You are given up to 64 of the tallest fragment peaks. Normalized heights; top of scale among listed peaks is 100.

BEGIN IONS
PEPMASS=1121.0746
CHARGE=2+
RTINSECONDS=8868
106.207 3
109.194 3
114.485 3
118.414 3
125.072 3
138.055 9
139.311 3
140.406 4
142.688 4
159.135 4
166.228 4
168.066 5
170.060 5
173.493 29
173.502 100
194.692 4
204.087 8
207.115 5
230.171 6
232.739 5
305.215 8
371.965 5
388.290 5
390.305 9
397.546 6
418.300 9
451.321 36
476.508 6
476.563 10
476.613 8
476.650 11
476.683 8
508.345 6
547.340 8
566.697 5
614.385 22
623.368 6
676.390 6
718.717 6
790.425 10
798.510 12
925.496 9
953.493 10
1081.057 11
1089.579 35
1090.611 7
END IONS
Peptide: [TMTpro]-LEENYNM[Oxidation]NDALYK[TMTpro]
Confidence in the match: 99%
Not ruled out: n/a
Precursor mass error: +3.0 ppm; Intensity explained: 29%; Cleavages seen: 8 of 12; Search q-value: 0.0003; Measured neutral mass: 2240.135 Da; Stretches of unproven order: N6-D9, A10-L11
Peaks accounted for:
ion	m/z
cleaved tag	305.215
a1	390.305
b1	418.300
y1	451.321
b2	547.340
y2	614.385
b3	676.390
b4	790.425
y4	798.510
a5	925.496
b5	953.493

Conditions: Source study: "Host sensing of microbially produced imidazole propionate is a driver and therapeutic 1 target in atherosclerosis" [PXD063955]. The sample material stems from Mus musculus. Peptides were generated by digestion with trypsin. MS2 spectra: HCD, acquired on Orbitrap Fusion.